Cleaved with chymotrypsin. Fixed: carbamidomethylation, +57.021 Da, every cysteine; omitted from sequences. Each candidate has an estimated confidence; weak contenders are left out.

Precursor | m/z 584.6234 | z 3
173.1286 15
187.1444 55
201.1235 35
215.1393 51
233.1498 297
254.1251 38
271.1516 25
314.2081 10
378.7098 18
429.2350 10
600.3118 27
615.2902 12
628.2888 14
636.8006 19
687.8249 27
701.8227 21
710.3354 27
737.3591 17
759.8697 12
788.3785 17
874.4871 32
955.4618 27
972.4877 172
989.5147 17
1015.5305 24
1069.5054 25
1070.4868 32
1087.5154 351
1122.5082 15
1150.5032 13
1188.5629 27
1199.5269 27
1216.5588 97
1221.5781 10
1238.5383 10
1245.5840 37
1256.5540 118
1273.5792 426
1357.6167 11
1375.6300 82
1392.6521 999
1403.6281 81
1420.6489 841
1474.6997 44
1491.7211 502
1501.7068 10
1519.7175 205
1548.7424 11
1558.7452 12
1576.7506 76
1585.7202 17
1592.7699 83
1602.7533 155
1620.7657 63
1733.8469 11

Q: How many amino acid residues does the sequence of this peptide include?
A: 15 residues in total.

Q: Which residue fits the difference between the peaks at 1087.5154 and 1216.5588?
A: Observed 129.0434, residue mass 129.0426, matched to glutamate (E).

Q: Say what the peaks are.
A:
  233.15 y(2)
  271.15 b(2)
  600.31 b(5)
  378.71 b(6)^2
  429.24 b(7)^2
  972.49 b(8)
  1087.52 b(9)
  1216.56 b(10)
  1273.58 b(11)
  1420.65 b(12)
  1519.72 b(13)
  1620.77 b(14)
  215.14 y(2)-H2O
  314.21 y(3)-H2O
  254.13 b(2)-NH3
  955.46 b(8)-NH3
  1069.51 b(9)-H2O
  1070.49 b(9)-NH3
  1199.53 b(10)-NH3
  1256.55 b(11)-NH3
  628.29 b(11)-H2O^2
  1403.63 b(12)-NH3
  701.82 b(12)-H2O^2
  1501.71 b(13)-H2O
  1602.75 b(14)-H2O
  1188.56 a(10)
  1245.58 a(11)
  1392.65 a(12)
  1491.72 a(13)
  1592.77 a(14)
  173.13 int IS-CO
  201.12 int IS

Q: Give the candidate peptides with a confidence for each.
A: {"NRISERTDDEGFVTL": 0.99}